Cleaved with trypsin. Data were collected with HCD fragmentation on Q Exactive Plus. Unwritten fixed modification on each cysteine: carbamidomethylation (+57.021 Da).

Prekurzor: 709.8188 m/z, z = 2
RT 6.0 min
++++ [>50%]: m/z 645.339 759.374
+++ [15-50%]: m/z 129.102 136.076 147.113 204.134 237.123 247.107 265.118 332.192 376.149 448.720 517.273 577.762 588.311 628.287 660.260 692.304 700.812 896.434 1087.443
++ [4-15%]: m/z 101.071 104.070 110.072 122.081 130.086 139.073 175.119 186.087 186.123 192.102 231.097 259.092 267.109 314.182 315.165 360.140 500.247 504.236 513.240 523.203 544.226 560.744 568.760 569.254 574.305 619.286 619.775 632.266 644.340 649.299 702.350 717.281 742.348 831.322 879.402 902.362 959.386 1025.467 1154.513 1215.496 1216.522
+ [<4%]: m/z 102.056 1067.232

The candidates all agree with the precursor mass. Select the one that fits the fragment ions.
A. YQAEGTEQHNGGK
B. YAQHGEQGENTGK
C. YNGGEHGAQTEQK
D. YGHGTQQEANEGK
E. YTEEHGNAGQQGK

Option E, YTEEHGNAGQQGK.

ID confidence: very high, 99%
Identified fragments:
101.071	imm. Q
102.056	imm. E
110.072	imm. H
129.102	y1-H2O
130.086	y1-NH3
136.076	imm. Y
147.113	y1
186.087	int NA
186.123	y2-H2O
204.134	y2
231.097	int TE
237.123	a2
247.107	b2-H2O
259.092	int EE
265.118	b2
267.109	int EH
314.182	y3-H2O
315.165	y3-NH3
332.192	y3
360.140	int TEE
376.149	b3-H2O
448.720	y9++
500.247	y5-NH3
504.236	y10-H2O++
513.240	y10++
517.273	y5
523.203	b4
544.226	b10++
568.760	y11-H2O++
569.254	y11-NH3++
577.762	y11++
588.311	y6
619.286	y12-H2O++
619.775	y12-NH3++
628.287	y12++
632.266	a5
660.260	b5
700.812	p-H2O++
702.350	y7
717.281	b6
742.348	y8-NH3
759.374	y8
831.322	b7
879.402	y9-NH3
896.434	y9
902.362	b8
959.386	b9
1025.467	y10
1087.443	b10
1154.513	y11
1215.496	b11